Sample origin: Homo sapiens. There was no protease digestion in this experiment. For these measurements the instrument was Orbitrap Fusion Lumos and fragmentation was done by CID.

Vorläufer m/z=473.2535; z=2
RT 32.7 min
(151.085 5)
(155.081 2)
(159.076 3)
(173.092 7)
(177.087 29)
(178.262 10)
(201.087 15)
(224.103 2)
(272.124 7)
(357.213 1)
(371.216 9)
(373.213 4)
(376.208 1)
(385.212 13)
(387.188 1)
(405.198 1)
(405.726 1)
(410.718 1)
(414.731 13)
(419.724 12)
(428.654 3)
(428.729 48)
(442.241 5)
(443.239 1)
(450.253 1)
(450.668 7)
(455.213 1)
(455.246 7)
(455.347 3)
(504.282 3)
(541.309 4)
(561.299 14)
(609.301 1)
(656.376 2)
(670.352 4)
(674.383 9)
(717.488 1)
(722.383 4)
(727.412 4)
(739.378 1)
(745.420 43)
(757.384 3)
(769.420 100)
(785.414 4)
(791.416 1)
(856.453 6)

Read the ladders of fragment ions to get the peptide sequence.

The 2+ precursor at m/z 473.2535 corresponds to a neutral mass of 944.492 Da.

Start at 19.018 (water plus a proton) and follow the y series from the C-terminus:
y2 177.087: +158.069 = possibly A + S, or G + T (order not shown)
y4 405.198: +228.111 = possibly D + L/I, or E + V, or M + P (order not shown)
y5 561.299: +156.101 = R
y6 674.383: +113.084 = L/I
y7 745.420: +71.037 = A
Between the last y ion and the whole peptide (MH+): 200.08 = possibly A + E, or C + P (order not shown)

Beginning at a proton (1.007), read the b ions from the N-terminus:
b2 201.087: +200.080 = possibly A + E, or C + P (order not shown)
b3 272.124: +71.037 = A
b4 385.212: +113.088 = L/I
b5 541.309: +156.097 = R
b6 670.352: +129.043 = E
b7 769.420: +99.068 = V
b8 856.453: +87.033 = S
Last b -> MH+ - H2O (whole peptide): 71.04 = A

What the steps support is [gap 200.080]ALREVSA; they leave the rest open. Any L could be I.

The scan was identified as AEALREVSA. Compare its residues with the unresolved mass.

The gap of 200.080 is AE, calculated 200.080.
The whole peptide comes to 944.493 Da, against 944.492 measured.

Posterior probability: 99%
Explained peaks:
y2-H2O 159.08
a2 173.09
y2 177.09
b2 201.09
b3 272.12
a4 357.21
y7++ 373.21
b7-H2O++ 376.21
b4 385.21
y4-H2O 387.19
y4 405.20
b8-H2O++ 419.72
b8++ 428.73
b5 541.31
y5 561.30
y6-H2O 656.38
b6 670.35
y6 674.38
y7-H2O 727.41
y7 745.42
b7 769.42
b8 856.45